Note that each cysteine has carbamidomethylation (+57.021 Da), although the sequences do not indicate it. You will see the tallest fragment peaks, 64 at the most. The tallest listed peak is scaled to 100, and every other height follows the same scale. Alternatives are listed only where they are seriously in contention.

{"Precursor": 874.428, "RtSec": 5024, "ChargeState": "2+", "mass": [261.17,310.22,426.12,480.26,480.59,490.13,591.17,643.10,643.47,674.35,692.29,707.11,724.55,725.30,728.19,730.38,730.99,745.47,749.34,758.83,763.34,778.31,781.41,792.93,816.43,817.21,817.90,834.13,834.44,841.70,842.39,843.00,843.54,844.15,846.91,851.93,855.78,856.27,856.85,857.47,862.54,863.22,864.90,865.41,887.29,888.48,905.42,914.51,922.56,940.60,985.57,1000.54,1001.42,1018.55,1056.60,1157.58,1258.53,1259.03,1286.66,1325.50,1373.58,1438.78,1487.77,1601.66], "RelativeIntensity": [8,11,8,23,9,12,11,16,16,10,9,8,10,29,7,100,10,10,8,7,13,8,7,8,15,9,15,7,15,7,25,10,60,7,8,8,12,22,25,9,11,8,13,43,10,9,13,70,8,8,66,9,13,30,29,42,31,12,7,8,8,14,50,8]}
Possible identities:
1) LM[+15.9949]NDTTAAALSYGIYK (very high)
Molecular formula: C77H122N18O26S; Bonds covered: 15 of 15; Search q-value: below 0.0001; Measured neutral mass: 1746.841 Da
Fragment annotation: 310.22: y2 | 480.26: y4 | 643.47: y5 | 730.38: y6 | 843.54: y7 | 914.51: y8 | 985.57: y9 | 1056.60: y10 | 1157.58: y11 | 1258.53: y12 | 1373.58: y13 | 1487.77: y14 | 817.90: y15++ | 261.17: b2 | 490.13: b4 | 591.17: b5 | 692.29: b6 | 763.34: b7 | 834.44: b8 | 905.42: b9 | 1018.55: b10 | 1325.50: b13 | 1438.78: b14 | 1601.66: b15 | 674.35: b6-H2O | 745.47: b7-H2O | 816.43: b8-H2O | 1000.54: b10-H2O | 1001.42: b10-NH3 | 865.41: parent-H2O++

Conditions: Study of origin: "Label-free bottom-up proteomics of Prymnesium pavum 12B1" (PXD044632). Source organism: Prymnesium parvum. The protein sample was treated with trypsin for digestion. The instrument in this experiment was Orbitrap Fusion; ions were fragmented by CID. Fragments were measured at unit resolution, so match them within 0.5 m/z.